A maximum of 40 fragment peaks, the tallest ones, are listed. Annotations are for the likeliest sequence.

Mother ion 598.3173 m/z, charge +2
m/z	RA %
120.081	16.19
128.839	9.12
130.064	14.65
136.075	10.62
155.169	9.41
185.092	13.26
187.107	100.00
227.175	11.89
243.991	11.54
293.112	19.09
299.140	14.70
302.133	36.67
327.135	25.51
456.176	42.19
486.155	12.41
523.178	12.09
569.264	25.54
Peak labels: 187.107 y2 +PA, 302.133 y3 +D, 327.135 b2 +YY, 456.176 b3 +E, 569.264 b4 +I, 299.140 a2, 227.175 int(II), 293.112 int(YE), 136.075 immonium Y
Ranking: {"YYEIILVDPA": "99%"}
Modifications: none; Chemical formula: C58H86N10O17; Calculated mass: 1194.6172 Da; Error: +2.3 ppm; Matched intensity: 74%; Bond coverage: 5 of 9; Peptide ends: one end was not made by the enzyme

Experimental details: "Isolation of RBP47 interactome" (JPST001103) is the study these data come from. The sample originates from Arabidopsis thaliana. For digestion, trypsin was used. Run on LTQ Orbitrap.